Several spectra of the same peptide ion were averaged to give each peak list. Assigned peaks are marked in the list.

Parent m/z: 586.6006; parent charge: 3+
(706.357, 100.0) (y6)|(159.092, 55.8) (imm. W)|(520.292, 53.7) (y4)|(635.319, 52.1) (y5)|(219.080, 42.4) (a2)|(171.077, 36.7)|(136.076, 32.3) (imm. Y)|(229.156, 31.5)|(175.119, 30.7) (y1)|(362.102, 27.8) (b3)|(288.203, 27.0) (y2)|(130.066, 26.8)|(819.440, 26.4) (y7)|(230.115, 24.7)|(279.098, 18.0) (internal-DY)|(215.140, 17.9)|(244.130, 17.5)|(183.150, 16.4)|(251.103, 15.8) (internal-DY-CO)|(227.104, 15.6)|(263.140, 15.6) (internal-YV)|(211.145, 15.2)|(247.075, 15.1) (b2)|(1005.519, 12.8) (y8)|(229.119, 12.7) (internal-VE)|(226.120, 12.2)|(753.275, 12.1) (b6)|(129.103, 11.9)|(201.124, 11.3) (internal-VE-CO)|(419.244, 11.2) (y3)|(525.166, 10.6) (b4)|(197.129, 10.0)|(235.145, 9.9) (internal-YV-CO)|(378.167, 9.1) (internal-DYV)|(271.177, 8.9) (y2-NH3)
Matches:
* DMDYVEWLADTMIR (0.99)
PTMs: none | Elemental formula: C77H116N18O25S2 | Calculated mass: 1756.7800 Da | Backbone bonds with an ion: 11 of 13 | Protein: Protease 3 (ptrA, P05458) | Organism: Escherichia coli | Residues whose order the peaks leave open: D1-M2, V5-E6

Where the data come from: Organism(s): Escherichia coli. MS2 fragmentation method: HCD.